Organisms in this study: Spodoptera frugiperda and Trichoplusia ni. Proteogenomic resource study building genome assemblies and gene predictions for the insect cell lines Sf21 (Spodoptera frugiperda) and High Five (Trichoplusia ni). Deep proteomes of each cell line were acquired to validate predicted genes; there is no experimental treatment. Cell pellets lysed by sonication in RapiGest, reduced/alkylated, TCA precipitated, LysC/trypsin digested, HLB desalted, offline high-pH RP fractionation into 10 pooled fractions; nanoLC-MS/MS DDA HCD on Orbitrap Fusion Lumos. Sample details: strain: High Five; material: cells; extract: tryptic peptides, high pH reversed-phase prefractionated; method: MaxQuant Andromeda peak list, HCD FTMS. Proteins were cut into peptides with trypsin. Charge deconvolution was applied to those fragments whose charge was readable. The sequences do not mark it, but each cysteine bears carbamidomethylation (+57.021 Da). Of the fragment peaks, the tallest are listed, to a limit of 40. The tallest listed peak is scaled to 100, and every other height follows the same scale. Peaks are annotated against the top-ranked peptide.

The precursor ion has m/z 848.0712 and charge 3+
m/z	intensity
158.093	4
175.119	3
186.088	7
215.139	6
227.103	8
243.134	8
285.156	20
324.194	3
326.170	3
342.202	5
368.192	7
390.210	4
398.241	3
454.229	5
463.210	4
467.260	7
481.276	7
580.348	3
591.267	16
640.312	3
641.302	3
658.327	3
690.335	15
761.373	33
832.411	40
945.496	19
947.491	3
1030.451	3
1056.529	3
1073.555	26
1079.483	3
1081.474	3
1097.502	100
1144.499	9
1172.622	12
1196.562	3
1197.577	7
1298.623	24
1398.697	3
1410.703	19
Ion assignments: 175.12: y1 +R, 463.21: y3 +QC, 591.27: y4 +Q, 690.34: y5 +V, 761.37: y6 +A, 832.41: y7 +A, 945.50: y8 +L, 1073.56: y9 +Q, 1172.62: y10 +V, 243.13: b2 +EL, 342.20: b3 +V, 658.33: b6 +MNA, 1030.45: b10, 1144.50: b11 +N, 158.09: y1-17, 1056.53: y9-17, 324.19: b3-18, 640.31: b6-18, 641.30: b6-17, 215.14: a2, 186.09: internal NA, 227.10: internal PE, 326.17: internal PEV, 454.23: internal PEVQ
ID: ELVMNAAN(+0.98)GENPEVQLAAVQQCR - highly likely, 90%
Mods: deamidation on N8 | Molecular formula: C104H172N32O38S2 | Mass error: -1.3 ppm | Cleavages seen: 14 of 22 | Stretches of unproven order: E1-L2, M4-A6, A7-E10, P12-E13, Q21-C22